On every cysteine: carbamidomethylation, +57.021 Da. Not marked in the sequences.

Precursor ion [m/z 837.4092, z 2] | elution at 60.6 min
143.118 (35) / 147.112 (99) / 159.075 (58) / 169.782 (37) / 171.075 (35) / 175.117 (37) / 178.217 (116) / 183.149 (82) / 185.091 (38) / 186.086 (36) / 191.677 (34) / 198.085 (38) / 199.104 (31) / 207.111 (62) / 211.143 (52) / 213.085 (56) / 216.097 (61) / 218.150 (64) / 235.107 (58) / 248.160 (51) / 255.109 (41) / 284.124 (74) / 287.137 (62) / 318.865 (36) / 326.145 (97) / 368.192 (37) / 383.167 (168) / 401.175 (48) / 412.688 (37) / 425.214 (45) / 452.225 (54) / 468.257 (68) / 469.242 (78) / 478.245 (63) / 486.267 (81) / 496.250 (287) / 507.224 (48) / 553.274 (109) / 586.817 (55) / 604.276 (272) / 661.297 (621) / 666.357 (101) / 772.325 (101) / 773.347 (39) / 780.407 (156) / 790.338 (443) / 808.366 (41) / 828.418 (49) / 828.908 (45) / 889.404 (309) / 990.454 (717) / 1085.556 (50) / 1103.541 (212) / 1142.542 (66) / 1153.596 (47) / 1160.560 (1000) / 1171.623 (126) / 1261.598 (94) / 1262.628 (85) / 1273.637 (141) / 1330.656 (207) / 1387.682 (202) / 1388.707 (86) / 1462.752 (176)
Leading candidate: GAGTGGLGLTVEGPCEAK
How sure: 0.99
Close rivals: -
PTMs: only the fixed ones
Molecular formula: C69H116N20O26S
Precursor error: -3.1 ppm
Bond coverage: 14 of 17
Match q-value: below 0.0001
Neutral mass: 1672.804 Da
Order not shown by the fragments: G1-G3, C15-E16
Peak annotations: 147.112 y1; 218.150 y2; 507.224 y4; 604.276 y5; 661.297 y6; 790.338 y7; 889.404 y8; 990.454 y9; 1103.541 y10; 1160.560 y11; 1273.637 y12; 1330.656 y13; 1387.682 y14; 186.086 b3; 287.137 b4; 401.175 b6; 772.325 y7-H2O; 1142.542 y11-H2O; 326.145 b5-H2O; 383.167 b6-H2O; 496.250 b7-H2O; 553.274 b8-H2O; 666.357 b9-H2O; 828.418 parent-H2O^2; 828.908 parent-NH3^2; 159.075 GT internal; 198.085 GTG-H2O internal; 216.097 GTG internal; 284.124 EGP internal

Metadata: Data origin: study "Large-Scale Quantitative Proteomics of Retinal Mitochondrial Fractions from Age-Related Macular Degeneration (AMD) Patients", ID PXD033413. Species of origin: Homo sapiens. Sample details: material: retinal pigment epithelium, organelle-enriched fraction; clinical group: no AMD (Minnesota Grading System stage 1). Enzyme: trypsin. Spectra were acquired on Orbitrap Fusion Lumos.